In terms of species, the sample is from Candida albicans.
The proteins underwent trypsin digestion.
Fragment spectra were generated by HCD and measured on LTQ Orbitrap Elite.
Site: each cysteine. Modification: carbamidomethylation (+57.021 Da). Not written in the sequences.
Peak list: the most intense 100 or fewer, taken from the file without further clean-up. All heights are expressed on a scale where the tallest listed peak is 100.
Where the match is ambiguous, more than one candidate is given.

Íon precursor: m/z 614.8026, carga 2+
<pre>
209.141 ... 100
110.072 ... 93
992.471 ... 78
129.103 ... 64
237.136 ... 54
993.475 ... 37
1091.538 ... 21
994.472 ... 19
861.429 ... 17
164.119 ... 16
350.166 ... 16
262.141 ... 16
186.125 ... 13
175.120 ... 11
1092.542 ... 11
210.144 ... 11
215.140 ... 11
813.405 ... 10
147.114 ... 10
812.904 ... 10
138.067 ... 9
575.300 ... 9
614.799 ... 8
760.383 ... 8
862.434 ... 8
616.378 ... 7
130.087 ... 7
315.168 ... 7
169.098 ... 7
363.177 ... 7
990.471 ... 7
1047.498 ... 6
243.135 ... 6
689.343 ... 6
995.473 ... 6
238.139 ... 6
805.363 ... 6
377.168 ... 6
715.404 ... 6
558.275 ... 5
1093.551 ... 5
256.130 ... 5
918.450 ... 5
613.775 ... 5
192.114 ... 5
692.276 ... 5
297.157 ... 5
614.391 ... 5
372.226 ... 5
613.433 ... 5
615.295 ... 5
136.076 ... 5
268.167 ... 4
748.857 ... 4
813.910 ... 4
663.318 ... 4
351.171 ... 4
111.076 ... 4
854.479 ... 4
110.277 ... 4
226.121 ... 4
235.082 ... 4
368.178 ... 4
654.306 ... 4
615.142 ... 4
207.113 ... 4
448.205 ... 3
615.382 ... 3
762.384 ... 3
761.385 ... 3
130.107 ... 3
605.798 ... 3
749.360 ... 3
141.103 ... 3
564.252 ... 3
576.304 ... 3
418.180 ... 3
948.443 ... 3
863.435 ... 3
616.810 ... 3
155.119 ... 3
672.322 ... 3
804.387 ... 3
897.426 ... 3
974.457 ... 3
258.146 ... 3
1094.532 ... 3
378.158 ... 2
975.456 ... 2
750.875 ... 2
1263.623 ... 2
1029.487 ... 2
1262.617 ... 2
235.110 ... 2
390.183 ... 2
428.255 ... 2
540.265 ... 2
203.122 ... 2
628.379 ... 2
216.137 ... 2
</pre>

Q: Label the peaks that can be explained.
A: immonium H (110.072); immonium H M+1 (111.076); internal-PA-CO (141.103); internal-PA (169.098); y1 (175.120); a2 (209.141); a2 M+1 (210.144); b2 (237.136); b2 M+1 (238.139); b3-H2O (350.166); b3-H2O M+1 (351.171); b3 (368.178); y3-NH3 (390.183); internal-MTAN (418.180); b5 (540.265); y5-NH3 (558.275); y5 (575.300); y5 M+1 (576.304); parent-H2O^2 (605.798); b6 (654.306); y6-NH3 (672.322); y6 (689.343); y7 (760.383); y7 M+1 (761.385); b8-H2O (804.387); y8 (861.429); y8 M+1 (862.434); y8 M+2 (863.435); y9-H2O (974.457); y9-H2O M+1 (975.456); y9 (992.471); y9 M+1 (993.475); y9 M+2 (994.472); y9 M+3 (995.473); y10 (1091.538); y10 M+1 (1092.542); y10 M+2 (1093.551)

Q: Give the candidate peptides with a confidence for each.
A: HVMTANPATMR
How sure: high, 99%

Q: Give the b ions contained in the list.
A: b2, b3, b5 and b6.

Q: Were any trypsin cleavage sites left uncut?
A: It has none.

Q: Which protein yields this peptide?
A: Large ribosomal subunit protein mL53 (CAALFM_CR05150WA, A0A1D8PSW9), residues 58 to 68.